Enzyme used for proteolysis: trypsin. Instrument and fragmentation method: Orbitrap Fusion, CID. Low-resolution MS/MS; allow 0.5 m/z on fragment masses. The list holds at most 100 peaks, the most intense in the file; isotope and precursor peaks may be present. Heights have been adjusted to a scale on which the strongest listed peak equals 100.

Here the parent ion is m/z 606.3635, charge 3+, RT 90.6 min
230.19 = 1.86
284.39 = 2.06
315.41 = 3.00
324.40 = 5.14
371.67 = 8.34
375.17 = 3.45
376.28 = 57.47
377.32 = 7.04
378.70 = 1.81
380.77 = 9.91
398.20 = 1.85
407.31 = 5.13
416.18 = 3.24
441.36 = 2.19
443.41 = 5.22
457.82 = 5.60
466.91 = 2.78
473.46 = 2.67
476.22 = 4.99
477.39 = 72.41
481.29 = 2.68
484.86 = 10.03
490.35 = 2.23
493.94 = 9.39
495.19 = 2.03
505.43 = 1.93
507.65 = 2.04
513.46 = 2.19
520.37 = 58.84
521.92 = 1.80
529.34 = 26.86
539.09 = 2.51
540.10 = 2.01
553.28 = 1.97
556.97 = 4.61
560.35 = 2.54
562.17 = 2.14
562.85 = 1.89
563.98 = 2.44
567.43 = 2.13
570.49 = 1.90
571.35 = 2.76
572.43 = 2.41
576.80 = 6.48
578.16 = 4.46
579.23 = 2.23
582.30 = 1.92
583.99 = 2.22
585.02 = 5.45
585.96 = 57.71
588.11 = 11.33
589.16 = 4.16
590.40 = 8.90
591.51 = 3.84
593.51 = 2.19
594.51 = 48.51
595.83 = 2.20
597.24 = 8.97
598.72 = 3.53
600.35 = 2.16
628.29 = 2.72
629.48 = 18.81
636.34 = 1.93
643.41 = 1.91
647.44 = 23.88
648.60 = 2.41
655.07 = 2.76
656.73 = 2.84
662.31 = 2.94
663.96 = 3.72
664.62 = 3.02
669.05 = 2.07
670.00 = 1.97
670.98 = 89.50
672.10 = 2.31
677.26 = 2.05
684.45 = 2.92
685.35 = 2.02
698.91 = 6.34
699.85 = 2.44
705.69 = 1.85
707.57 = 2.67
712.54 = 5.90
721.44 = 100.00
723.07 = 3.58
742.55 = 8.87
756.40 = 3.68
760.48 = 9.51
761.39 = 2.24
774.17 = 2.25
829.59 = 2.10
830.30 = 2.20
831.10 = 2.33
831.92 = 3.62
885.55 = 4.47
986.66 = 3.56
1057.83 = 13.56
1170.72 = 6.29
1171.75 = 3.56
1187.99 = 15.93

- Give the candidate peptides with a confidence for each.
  {"[TMT6plex]-DALNIETAIK[Acetyl]TK[TMT6plex]": "99%"}

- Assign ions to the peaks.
  376.28 = y1, 477.39 = y2, 647.44 = y3, 760.48 = y4, 380.77 = y4^2, 466.91 = y6^2, 588.11 = y8^2, 416.18 = b2, 643.41 = b4, 756.40 = b5, 885.55 = b6, 986.66 = b7, 493.94 = b7^2, 1057.83 = b8, 1170.72 = b9, 585.96 = b9^2, 670.98 = b10^2, 721.44 = b11^2, 629.48 = y3-H2O, 742.55 = y4-H2O, 484.86 = b7-H2O^2, 520.37 = b8-H2O^2, 529.34 = b3 or b8^2, 377.32 = y1 13C, 648.60 = y3 13C, 761.39 = y4 13C, 1171.75 = b9 13C

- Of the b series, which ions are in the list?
  b2, b4, b5, b6, b7, b8, b9, b10 and b11.

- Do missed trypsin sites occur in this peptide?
  Missed sites: 0.